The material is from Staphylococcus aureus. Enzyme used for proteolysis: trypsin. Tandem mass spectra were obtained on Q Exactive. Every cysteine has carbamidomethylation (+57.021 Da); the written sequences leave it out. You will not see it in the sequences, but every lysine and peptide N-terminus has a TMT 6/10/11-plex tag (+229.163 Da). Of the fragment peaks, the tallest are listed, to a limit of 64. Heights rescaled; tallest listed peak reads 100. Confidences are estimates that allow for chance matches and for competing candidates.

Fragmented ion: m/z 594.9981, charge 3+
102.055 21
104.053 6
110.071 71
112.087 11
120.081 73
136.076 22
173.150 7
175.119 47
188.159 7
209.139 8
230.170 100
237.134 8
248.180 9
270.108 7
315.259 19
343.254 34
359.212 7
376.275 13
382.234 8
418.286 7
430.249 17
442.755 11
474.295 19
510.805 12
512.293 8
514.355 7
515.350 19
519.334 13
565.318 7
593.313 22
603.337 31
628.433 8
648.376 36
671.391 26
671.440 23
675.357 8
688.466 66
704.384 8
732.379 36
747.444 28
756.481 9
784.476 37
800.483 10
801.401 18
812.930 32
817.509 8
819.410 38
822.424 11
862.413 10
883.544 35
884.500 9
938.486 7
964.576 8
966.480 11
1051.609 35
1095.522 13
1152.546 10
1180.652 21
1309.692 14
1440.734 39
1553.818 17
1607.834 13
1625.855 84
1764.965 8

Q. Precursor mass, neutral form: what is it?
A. Computed: 1781.972 Da. Method: (m/z − 1.00728) × 3.

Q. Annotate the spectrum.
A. 175.119 is y1; 688.466 is y4; 817.509 is y5; 964.576 is y6; 1051.609 is y7; 1180.652 is y8; 1309.692 is y9; 1440.734 is y10; 343.254 is b1; 474.295 is b2; 603.337 is b3; 732.379 is b4; 819.410 is b5; 966.480 is b6; 1095.522 is b7; 1152.546 is b8; 515.350 is y2-NH3; 671.440 is y4-NH3; 800.483 is y5-NH3; 801.401 is b5-H2O; 315.259 is a1; 704.384 is a4; 938.486 is a6; 514.355 is GVK internal; 102.055 is immonium E; 104.053 is immonium M; 112.087 is immonium R-NH3; 120.081 is immonium F; 230.170 is cleaved tag

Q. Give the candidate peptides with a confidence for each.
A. LMEESFEGVKR
Confidence: secure, 99%
Close rivals: none

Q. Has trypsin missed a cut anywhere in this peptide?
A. 1, located after K10.